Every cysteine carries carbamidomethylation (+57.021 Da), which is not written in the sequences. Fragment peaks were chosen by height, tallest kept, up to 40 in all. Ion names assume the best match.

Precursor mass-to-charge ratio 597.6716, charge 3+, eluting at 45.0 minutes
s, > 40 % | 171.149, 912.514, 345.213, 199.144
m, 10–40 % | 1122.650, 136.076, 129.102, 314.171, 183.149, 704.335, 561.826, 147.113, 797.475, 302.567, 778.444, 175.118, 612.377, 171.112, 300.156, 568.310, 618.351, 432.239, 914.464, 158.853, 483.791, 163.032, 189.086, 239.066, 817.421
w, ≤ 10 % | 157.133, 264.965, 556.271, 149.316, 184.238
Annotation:
147.11 → y1 +K
345.21 → y3 +PT
612.38 → y6 +GPI
912.51 → y9 +DGK
1122.65 → y11 +PI
561.83 → y11²⁺
199.14 → b2 +VV
314.17 → b3 +D
129.10 → y1-H2O
171.15 → a2
171.11 → int LG
300.16 → int DAL
568.31 → int PIDGKG
Suggested sequence: VVDALGNPIDGKGPIPTK (prob. 0.90)
Chemical formula: C80H135N21O25
Bond coverage: 7 of 17
Taxon: Aspergillus brasiliensis
Observed mass: 1789.993 Da
Order not shown by the fragments: A4-N7, P8-I9, D10-K12, G13-I15, P16-T17

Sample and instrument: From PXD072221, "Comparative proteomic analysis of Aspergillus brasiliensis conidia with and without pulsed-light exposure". Sample species: Aspergillus brasiliensis CBS 101740. Recorded for this sample: strain: CBS 101740; material: conidia; treatment: pulsed light; dose: 1.24 J/cm2. Enzyme: trypsin. Which instrument? Q Exactive HF.